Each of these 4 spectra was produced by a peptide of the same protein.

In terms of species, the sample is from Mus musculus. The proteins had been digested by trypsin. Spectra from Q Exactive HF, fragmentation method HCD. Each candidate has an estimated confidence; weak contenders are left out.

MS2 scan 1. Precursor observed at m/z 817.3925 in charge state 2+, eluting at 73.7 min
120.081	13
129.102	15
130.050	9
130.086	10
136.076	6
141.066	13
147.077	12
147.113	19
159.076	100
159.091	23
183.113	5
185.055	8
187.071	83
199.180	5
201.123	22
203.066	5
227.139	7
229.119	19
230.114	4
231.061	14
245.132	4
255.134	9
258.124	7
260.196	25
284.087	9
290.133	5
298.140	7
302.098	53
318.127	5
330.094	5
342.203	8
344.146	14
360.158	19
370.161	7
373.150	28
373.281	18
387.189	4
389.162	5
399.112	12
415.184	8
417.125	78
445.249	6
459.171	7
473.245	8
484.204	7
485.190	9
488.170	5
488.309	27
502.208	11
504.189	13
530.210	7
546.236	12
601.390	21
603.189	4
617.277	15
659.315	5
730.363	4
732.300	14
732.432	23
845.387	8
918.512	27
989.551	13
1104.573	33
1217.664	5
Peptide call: DADDIDAWMLDILK (99%)
Fragment annotation: 129.102 is y1-H2O, 130.086 is y1-NH3, 147.113 is y1, 159.076 is a2, 159.091 is imm(W), 187.071 is b2, 201.123 is DI-CO internal, 203.066 is DD-CO internal, 229.119 is DI internal, 231.061 is DD internal, 245.132 is ML internal, 258.124 is AW internal, 260.196 is y2, 284.087 is b3-H2O, 290.133 is WM-CO internal, 302.098 is b3, 318.127 is WM internal, 342.203 is LDI internal, 344.146 is DDI internal, 360.158 is MLD internal, 373.150 is DAW internal, 373.281 is y3, 389.162 is AWM internal, 399.112 is b4-H2O, 415.184 is ADDI internal, 417.125 is b4, 459.171 is DDID internal, 473.245 is MLDI internal, 488.309 is y4, 504.189 is DAWM internal, 530.210 is b5, 546.236 is WMLD internal, 601.390 is y5, 732.432 is y6, 918.512 is y7, 989.551 is y8, 1104.573 is y9, 1217.664 is y10

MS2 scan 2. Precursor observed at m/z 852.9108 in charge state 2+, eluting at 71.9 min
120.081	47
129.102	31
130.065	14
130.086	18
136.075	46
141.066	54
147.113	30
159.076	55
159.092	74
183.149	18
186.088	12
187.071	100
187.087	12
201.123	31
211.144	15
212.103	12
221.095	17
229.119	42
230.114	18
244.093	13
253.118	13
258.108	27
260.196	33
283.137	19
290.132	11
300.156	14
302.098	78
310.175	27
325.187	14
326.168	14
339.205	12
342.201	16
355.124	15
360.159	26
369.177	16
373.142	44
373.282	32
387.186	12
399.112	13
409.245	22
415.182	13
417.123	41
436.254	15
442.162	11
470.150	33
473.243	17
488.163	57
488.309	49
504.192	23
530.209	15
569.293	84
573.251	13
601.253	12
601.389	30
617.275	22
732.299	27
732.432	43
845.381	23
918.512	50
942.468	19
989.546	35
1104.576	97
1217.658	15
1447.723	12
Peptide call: ADADDIDAWMLDILK (99%)
Fragment annotation: 129.102 is y1-H2O, 130.086 is y1-NH3, 147.113 is y1, 159.076 is a2, 159.092 is imm(W), 187.071 is b2, 201.123 is DI-CO internal, 229.119 is DI internal, 230.114 is a3, 258.108 is b3, 260.196 is y2, 300.156 is IDA internal, 302.098 is DAD internal, 342.201 is LDI internal, 355.124 is b4-H2O, 360.159 is MLD internal, 373.282 is y3, 415.182 is ADDI internal, 417.123 is DADD internal, 470.150 is b5-H2O, 473.243 is MLDI internal, 488.163 is b5, 488.309 is y4, 504.192 is DAWM internal, 573.251 is a6, 601.253 is b6, 601.389 is y5, 732.432 is y6, 918.512 is y7, 989.546 is y8, 1104.576 is y9, 1217.658 is y10, 1447.723 is y12

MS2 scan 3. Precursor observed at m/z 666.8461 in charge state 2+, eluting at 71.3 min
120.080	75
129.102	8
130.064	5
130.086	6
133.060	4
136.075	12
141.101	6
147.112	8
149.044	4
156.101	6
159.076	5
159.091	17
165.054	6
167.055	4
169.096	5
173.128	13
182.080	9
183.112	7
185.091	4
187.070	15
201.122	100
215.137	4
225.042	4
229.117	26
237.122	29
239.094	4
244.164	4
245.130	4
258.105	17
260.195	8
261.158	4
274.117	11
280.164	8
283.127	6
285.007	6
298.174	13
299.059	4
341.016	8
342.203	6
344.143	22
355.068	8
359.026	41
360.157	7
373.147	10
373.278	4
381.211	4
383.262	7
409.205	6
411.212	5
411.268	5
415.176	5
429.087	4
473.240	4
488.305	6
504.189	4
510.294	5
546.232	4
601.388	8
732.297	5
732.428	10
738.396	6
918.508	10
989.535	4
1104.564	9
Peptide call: DIDAWMLDILK (99%)
Fragment annotation: 129.102 is y1-H2O, 130.086 is y1-NH3, 147.112 is y1, 159.091 is imm(W), 201.122 is a2, 229.117 is b2, 260.195 is y2, 342.203 is LDI internal, 344.143 is b3, 360.157 is MLD internal, 373.147 is DAW internal, 373.278 is y3, 415.176 is b4, 473.240 is MLDI internal, 488.305 is y4, 504.189 is DAWM internal, 546.232 is WMLD internal, 601.388 is y5, 732.297 is b6, 732.428 is y6, 918.508 is y7, 989.535 is y8, 1104.564 is y9

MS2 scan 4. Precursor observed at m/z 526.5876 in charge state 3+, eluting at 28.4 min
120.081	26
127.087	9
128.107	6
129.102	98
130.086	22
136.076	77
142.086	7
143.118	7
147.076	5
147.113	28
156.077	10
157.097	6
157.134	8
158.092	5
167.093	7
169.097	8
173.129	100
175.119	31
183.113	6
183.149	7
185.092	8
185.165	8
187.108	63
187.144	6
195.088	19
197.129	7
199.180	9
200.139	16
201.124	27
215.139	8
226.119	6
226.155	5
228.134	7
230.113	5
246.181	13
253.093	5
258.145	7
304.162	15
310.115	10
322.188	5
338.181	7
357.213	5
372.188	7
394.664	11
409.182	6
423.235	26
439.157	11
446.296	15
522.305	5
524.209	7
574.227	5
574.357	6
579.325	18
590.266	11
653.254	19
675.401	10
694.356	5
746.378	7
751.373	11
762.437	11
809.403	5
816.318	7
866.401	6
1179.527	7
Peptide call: DVGHDEYSTQSLVK (99%)
Fragment annotation: 129.102 is y1-H2O, 130.086 is y1-NH3, 136.076 is imm(Y), 147.113 is y1, 187.108 is a2, 215.139 is y4-NH3++, 246.181 is y2, 310.115 is GHD internal, 409.182 is b4, 439.157 is GHDE internal, 446.296 is y4, 524.209 is b5, 574.357 is y5, 653.254 is b6, 675.401 is y6, 762.437 is y7, 816.318 is b7

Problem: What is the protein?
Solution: Spectrin beta chain, non-erythrocytic 1 (Sptbn1, Q62261).